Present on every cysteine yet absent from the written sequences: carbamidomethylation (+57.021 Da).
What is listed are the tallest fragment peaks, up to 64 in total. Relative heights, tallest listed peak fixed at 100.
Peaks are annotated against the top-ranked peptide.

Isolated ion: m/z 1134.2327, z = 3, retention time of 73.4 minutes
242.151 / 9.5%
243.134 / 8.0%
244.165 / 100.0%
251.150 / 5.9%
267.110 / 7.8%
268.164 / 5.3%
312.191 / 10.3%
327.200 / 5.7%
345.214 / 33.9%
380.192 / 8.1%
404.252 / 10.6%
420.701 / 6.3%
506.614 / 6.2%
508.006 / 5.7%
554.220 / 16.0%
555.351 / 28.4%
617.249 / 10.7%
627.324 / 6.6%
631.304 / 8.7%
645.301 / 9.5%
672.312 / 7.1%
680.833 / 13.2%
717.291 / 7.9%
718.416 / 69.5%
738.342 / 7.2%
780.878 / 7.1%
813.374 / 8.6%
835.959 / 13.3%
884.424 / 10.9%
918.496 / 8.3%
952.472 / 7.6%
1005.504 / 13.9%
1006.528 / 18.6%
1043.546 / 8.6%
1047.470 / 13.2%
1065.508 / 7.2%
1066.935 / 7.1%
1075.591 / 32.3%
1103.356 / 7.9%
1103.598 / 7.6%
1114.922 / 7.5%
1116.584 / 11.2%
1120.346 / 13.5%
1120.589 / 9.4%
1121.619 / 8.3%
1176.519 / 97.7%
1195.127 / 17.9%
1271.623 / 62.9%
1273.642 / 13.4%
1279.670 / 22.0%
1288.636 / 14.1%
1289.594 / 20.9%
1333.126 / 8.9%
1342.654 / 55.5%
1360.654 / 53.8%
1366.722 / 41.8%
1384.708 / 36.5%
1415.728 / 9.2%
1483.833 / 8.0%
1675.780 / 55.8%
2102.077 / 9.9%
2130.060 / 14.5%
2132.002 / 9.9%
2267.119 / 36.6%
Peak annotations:
243.13	int. EL
244.17	y2
251.15	int. IH
267.11	int. HE
268.16	int. PLG
312.19	int. PIT
327.20	y3-H2O
345.21	y3
380.19	int. IHE
555.35	y5
617.25	b5
645.30	b11++
672.31	b12-NH3++
680.83	b12++
718.42	y6
780.88	b14++
884.42	b8
1047.47	b9
1176.52	b10
1271.62	y11
1289.59	b11
1333.13	b24-H2O++
1360.65	b12
1366.72	y12-H2O
1384.71	y12
1675.78	b15
2102.08	a19
2130.06	b19
2267.12	b20
Peptide candidates:
1. EDERSPLGYELAVTDIEVIHEATDYPITPK, 99%
PTMs: none
Calculated mass: 3399.6722 Da
Mass error: +1.2 ppm
Intensity explained: 65%
Order not shown by the fragments: E1-S5, P6-G8, V13-T14, I16-V18, E21-D24, P26-I27, P29-K30

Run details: Recorded for this sample: organism: Bacillus sp. Proteins were subjected to digestion with trypsin.